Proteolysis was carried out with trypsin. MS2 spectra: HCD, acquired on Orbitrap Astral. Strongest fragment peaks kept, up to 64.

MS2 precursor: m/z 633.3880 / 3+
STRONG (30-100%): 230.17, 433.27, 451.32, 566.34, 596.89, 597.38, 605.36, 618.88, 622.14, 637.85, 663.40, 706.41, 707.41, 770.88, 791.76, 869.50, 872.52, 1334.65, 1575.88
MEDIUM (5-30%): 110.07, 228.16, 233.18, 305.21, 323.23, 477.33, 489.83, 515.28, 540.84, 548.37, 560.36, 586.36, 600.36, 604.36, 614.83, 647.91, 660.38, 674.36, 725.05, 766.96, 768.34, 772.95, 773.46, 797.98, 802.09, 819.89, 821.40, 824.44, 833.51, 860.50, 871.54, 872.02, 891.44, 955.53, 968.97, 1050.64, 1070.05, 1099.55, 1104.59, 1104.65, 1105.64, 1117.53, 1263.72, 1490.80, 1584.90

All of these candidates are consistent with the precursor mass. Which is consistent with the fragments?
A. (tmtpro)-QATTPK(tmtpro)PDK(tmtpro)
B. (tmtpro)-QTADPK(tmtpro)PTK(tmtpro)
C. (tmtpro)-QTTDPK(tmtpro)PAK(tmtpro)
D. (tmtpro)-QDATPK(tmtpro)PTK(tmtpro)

Option: A; peptide: (tmtpro)-QATTPK(tmtpro)PDK(tmtpro). Number of matched b and y ions: 7 for A, 3 for B, 2 for C and 2 for D.

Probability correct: 0.99
Labelled peaks: 305.21 is intact tag, 433.27 is b1, 451.32 is y1, 566.34 is y2, 596.89 is y5²⁺, 605.36 is b3, 663.40 is y3, 706.41 is b4